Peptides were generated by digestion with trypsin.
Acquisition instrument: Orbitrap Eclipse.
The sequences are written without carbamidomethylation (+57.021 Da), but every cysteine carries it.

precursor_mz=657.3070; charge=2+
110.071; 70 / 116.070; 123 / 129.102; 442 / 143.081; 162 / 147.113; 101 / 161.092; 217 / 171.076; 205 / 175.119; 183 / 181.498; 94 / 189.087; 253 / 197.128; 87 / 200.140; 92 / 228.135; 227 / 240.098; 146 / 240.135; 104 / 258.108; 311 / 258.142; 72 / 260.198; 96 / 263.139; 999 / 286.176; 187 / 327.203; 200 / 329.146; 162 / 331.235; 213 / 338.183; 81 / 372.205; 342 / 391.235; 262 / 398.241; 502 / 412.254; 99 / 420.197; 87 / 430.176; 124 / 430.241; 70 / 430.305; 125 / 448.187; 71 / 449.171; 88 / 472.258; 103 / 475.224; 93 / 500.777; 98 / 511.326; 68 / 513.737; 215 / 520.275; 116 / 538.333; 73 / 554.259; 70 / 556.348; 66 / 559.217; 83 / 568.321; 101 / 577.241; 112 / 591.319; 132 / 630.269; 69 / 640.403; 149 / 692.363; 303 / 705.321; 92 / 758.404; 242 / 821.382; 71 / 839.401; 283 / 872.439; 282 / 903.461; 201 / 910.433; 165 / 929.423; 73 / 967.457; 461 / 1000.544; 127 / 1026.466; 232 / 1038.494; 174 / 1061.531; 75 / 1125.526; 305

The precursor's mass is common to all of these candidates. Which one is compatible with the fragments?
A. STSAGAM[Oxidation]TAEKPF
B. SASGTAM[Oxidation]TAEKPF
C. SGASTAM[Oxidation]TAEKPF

STSAGAM[Oxidation]TAEKPF, candidate A. The number of matched b and y ions is 12 for A, 8 for B and 8 for C.

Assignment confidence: firm
Identified fragments: 161.09 (a2), 171.08 (b2-H2O), 189.09 (b2), 258.11 (b3-H2O), 263.14 (y2), 329.15 (b4-H2O), 391.24 (y3), 420.20 (y7²⁺), 449.17 (M[Oxidation]TAE internal), 475.22 (y9-H2O²⁺), 520.28 (y4), 554.26 (y11-H2O²⁺), 591.32 (y5), 692.36 (y6), 821.38 (y7-H2O), 839.40 (y7), 903.46 (y9-CH4SO), 910.43 (y8), 967.46 (y9), 1038.49 (y10), 1061.53 (y11-CH4SO), 1125.53 (y11)